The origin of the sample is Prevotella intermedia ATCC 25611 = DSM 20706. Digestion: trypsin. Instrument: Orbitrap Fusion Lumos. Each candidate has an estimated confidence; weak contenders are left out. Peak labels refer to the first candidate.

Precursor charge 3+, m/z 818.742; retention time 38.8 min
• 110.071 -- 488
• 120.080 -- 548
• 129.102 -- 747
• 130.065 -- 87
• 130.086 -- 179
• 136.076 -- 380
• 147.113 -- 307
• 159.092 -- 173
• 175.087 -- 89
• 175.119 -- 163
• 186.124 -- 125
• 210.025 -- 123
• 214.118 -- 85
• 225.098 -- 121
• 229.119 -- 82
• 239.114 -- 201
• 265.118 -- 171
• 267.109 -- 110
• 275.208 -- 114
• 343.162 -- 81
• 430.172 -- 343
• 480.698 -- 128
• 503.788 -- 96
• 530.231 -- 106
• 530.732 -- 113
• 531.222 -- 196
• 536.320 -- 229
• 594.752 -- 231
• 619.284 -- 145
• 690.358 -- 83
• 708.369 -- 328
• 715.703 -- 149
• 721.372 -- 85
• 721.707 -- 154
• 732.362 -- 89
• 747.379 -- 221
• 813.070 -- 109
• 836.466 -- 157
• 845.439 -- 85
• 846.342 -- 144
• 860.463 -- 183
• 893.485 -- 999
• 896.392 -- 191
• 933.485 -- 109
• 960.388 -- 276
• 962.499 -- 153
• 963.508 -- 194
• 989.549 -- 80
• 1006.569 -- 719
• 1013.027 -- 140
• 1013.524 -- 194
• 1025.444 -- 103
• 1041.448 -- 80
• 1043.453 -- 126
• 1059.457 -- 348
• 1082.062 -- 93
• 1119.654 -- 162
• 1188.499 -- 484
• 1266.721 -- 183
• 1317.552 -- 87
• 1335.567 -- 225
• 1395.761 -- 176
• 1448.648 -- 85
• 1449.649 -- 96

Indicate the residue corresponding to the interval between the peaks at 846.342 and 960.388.
The difference is 114.046, which corresponds to asparagine (N), residue mass 114.043.

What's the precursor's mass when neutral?
It is 2453.204 Da, since (m/z − 1.00728) × 3 gives that value.

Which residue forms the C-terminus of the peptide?
Lysine, K.

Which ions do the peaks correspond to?
y_1 +K (147.113); y_2 +K (275.208); y_4 +NF (536.320); y_6 +GD (708.369); y_7 +K (836.466); y_8 +G (893.485); y_9 +L (1006.569); y_9(2+) (503.788); y_10 +I (1119.654); y_11 +F (1266.721); y_12 +E (1395.761); y_16(2+) (962.499); y_17(2+) +T (1013.027); y_18(3+) +H (721.372); b_3 +YEH (430.172); b_4 +T (531.222); b_6 +WE (846.342); b_7 +N (960.388); b_7(2+) (480.698); b_8 +V (1059.457); b_8(2+) (530.231); b_9 +E (1188.499); b_9(2+) (594.752); b_10 +F (1335.567); b_11 +I (1448.648); y_1-H2O (129.102); y_1-NH3 (130.086); y_6-H2O (690.358); y_9-NH3 (989.549); y_15-H2O(2+) (860.463); b_8-H2O (1041.448); b_10-H2O (1317.552); a_2 (265.118); precursor-NH3(3+) (813.070); GK internal (186.124); NV internal (214.118); VE internal (229.119); HT internal (239.114); EH internal (267.109); ENV internal (343.162); immonium H (110.071); immonium F (120.080); immonium Y (136.076); immonium W (159.092); b_8(2+) iso1 (530.732); y_18(3+) iso1 (721.707); y_17(2+) iso1 (1013.524); b_11 iso1 (1449.649)

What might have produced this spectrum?
YEHTWENVEFILGKGDNFKK (0.99)